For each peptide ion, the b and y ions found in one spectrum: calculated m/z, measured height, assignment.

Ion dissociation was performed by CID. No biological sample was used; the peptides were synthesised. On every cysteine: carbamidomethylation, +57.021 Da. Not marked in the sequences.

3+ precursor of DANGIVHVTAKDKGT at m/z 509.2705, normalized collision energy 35
187.071|12 b_2
301.114|3 b_3
305.182|1 y_3
358.136|8 b_4
360.698|3 y_7 2+
410.232|5 y_8 2+
420.209|2 y_4
454.235|6 b_9 2+
471.220|21 b_5
478.762|18 y_9 2+
489.754|1 b_10 2+
528.296|53 y_10 2+
548.304|2 y_5
553.801|2 b_11 2+
584.838|15 y_11 2+
611.315|3 b_12 2+
613.349|100 y_12 2+
619.341|4 y_6
670.370|92 y_13 2+
675.362|2 b_13 2+
703.873|1 b_14 2+
705.889|2 y_14 2+
707.347|1 b_7
720.389|5 y_7
819.457|4 y_8
956.516|1 y_9

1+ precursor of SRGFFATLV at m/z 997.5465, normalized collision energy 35
301.162|3 b_3
332.218|1 y_3
403.255|12 y_4
448.230|7 b_4
550.324|11 y_5
595.299|17 b_5
666.336|22 b_6
697.392|8 y_6
754.413|1 y_7
767.383|32 b_7
880.468|100 b_8
910.515|7 y_8

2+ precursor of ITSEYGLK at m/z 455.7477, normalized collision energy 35
215.139|29 b_2
317.218|2 y_3
431.214|1 b_4
480.282|3 y_4
609.324|3 y_5
696.356|100 y_6
764.383|1 b_7
797.404|20 y_7

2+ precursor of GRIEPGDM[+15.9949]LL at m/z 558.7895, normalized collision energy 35
245.186|4 y_2
327.214|2 b_3
392.221|3 y_3
436.700|13 b_8 2+
456.257|68 b_4
493.242|100 b_9 2+
610.331|1 b_6
661.323|64 y_6
725.358|4 b_7
790.365|1 y_7
872.393|13 b_8
985.477|5 b_9